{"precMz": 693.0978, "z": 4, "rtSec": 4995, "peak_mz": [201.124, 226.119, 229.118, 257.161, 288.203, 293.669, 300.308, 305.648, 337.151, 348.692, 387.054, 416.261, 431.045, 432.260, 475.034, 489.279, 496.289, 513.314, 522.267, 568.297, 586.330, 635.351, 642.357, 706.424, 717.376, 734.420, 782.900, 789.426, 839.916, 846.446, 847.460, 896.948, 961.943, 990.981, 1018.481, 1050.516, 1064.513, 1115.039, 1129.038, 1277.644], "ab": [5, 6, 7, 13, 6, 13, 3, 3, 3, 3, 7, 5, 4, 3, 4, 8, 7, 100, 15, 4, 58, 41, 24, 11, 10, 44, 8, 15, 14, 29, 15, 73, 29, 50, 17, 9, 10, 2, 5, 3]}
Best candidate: RTTYLVLDEADRMLDMGFEPQIR
Confidence: confident
Precursor mass error: -0.2 ppm
Explained intensity: 78%
Cleavages seen: 14 of 22
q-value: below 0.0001
From protein: Probable ATP-dependent RNA helicase DDX5 (Ddx5, Q61656)
Fragment assignments:
- 288.203: y2
- 416.261: y3
- 513.314: y4
- 257.161: y4^2+
- 642.357: y5
- 789.426: y6
- 846.446: y7
- 961.943: y16^2+
- 1018.481: y17^2+
- 522.267: b4
- 635.351: b5
- 734.420: b6
- 1277.644: b11
- 717.376: b12^2+
- 782.900: b13^2+
- 896.948: b15^2+
- 990.981: b17^2+
- 1064.513: b18^2+
- 1129.038: b19^2+
- 496.289: y4-NH3
- 706.424: a6
- 201.124: internal-LD-CO
- 226.119: internal-PQ
- 229.118: internal-LD

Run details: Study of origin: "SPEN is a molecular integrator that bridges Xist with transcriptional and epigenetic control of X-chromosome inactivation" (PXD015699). The sample was sourced from Mus musculus. Sample details: material: nuclear extract; extract: GFP-trap immunoprecipitate. The protease here was trypsin. Tandem mass spectra were obtained on Q Exactive HF-X by means of HCD fragmentation.